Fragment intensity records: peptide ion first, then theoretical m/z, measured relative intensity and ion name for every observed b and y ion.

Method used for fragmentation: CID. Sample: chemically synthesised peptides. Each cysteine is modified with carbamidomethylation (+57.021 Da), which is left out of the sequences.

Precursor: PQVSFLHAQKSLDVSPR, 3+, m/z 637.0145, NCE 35
226.119 120 b2
272.172 40 y2
325.187 50 b3
359.204 30 y3
387.211 10 y7^2
405.219 20 b7^2
412.219 10 b4
440.737 30 b8^2
451.259 20 y8^2
458.272 240 y4
504.767 40 b9^2
515.288 20 y9^2
550.807 50 y10^2
559.287 50 b5
568.814 110 b10^2
573.299 90 y5
612.330 50 b11^2
619.336 280 y11^2
668.872 60 b12^2
672.372 30 b6
675.878 50 y12^2
686.383 40 y6
726.386 250 b13^2
749.412 90 y13^2
773.415 150 y7
775.920 40 b14^2
792.928 460 y14^2
809.430 330 b7
819.436 30 b15^2
842.462 999 y15^2
867.962 300 b16^2
880.468 30 b8
901.510 50 y8
906.492 130 y16^2
1008.526 20 b9
1029.569 30 y9
1100.606 20 y10

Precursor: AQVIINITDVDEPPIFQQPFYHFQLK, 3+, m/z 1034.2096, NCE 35
412.255 30 b4
525.340 90 b5
535.324 30 y4
540.287 60 y8^2
639.382 60 b6
672.383 30 y5
741.880 50 y11^2
752.466 180 b7
798.422 10 y12^2
853.514 70 b8
895.475 609 y14^2
959.996 140 y15^2
968.541 70 b9
982.515 20 y7
1017.510 500 y16^2
1067.044 70 y17^2
1067.609 330 b10
1079.567 80 y8
1124.557 260 y18^2
1175.081 999 y19^2
1182.636 40 b11
1207.626 10 y9
1231.623 240 y20^2
1288.645 809 y21^2
1311.679 110 b12
1335.684 20 y10
1345.187 559 y22^2
1451.263 170 y24^2
1477.758 30 b25^2
1482.753 10 y11
1618.869 30 b15
1893.996 20 b17

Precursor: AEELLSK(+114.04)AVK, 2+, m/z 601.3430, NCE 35
201.087 190 b2
246.181 80 y2
317.218 120 y3
330.130 250 b3
380.240 20 y6^2
436.782 20 y7^2
443.214 260 b4
501.303 300 y8^2
528.290 120 b9^2
556.298 330 b5
559.356 210 y4
565.824 50 y9^2
643.330 70 b6
646.388 999 y5
759.472 629 y6
872.556 280 y7
885.468 100 b7
956.505 150 b8
1001.599 210 y8
1055.573 440 b9

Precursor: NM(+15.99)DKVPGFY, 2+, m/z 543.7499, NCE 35
182.081 130 y1
262.086 90 b2
302.642 60 b5^2
329.150 70 y2
377.113 20 b3
386.171 30 y3
453.213 559 b8^2
483.224 999 y4
486.728 30 y8^2
505.208 140 b4
582.292 30 y5
604.276 729 b5
701.329 20 b6
710.387 30 y6
758.350 60 b7
825.414 200 y7
905.419 220 b8

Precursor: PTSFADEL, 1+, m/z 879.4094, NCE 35
286.140 30 b3
376.171 20 y3
433.208 130 b4
447.209 30 y4
504.245 280 b5
594.277 160 y5
619.272 999 b6
681.309 150 y6
748.315 719 b7
782.357 40 y7